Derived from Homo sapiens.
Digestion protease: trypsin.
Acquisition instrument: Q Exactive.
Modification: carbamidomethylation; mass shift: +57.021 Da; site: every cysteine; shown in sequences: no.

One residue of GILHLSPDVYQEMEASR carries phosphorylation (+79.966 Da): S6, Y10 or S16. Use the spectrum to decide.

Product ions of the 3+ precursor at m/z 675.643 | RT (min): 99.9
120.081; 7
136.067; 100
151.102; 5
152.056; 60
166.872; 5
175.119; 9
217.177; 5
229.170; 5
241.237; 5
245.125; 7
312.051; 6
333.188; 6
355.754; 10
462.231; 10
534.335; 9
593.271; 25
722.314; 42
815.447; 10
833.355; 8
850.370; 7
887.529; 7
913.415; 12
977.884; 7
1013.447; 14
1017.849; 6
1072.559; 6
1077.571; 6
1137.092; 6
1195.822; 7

S6, not Y10, is consistent with b8 at 913.415 and y8 at 1013.447. Placement on S6 fits y5 at 593.271, y6 at 722.314 and y8 at 1013.447; placement on S16 does not. Modification site S6, peptide GILHLS[+79.9663]PDVYQEMEASR.

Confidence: almost certain, 99%
Fragment ions:
y1 175.119
y2-17 245.125
y3 333.188
y4 462.231
b5 534.335
y5 593.271
y6 722.314
b8-98 815.447
y7-17 833.355
y7 850.370
b8 913.415
y8 1013.447
b10-98 1077.571